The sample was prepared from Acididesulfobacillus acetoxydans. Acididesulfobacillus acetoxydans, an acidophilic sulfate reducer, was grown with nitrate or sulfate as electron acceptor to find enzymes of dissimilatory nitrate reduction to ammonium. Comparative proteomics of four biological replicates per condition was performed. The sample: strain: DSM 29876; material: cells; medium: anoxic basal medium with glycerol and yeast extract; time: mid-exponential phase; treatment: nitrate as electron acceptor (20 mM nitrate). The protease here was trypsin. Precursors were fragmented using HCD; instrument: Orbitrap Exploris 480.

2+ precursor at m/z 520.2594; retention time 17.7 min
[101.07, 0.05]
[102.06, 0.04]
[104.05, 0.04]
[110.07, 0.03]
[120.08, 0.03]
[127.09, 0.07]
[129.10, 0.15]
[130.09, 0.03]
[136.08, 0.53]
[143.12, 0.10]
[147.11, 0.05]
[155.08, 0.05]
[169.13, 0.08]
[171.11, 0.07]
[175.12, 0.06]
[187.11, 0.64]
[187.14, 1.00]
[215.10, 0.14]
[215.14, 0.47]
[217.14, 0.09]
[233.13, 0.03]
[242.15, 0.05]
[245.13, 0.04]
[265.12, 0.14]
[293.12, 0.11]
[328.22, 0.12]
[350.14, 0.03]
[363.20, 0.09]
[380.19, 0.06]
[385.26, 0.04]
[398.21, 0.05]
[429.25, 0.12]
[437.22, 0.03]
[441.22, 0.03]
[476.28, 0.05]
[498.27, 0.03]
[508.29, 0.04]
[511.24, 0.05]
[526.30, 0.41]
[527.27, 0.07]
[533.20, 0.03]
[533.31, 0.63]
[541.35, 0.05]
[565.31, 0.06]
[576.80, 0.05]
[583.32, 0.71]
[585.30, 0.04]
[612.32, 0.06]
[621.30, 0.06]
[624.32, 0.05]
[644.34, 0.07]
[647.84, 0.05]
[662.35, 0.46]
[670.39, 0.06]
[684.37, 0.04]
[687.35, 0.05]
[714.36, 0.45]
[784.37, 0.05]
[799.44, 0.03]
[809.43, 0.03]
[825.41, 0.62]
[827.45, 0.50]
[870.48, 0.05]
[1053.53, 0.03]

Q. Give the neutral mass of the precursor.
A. (m/z − 1.00728) × 2 = 1038.504 Da.

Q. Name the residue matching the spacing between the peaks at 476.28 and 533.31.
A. The observed gap, 57.03, agrees with the residue mass of glycine (G), 57.02.

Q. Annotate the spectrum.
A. y1+ +R (175.12) | y3+ +TS (363.20) | y4+ +L (476.28) | y5+ +G (533.31) | y6+ +E (662.35) | y7+ +Y (825.41) | b2+ +DV (215.10) | y6-H2O+ (644.34) | a2+ (187.11) | internal-YEG (350.14) | imm(E) (102.06) | imm(Y) (136.08)

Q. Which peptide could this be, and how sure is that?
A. DVYEGLTSR
Estimated probability: 99%

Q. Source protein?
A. Lactose synthase/undecaprenyldiphospho-muramoylpentapeptide beta-N-acetylglucosaminyltransferase (DEACI_0080, A0A8S0W1K8), residues 160 to 168.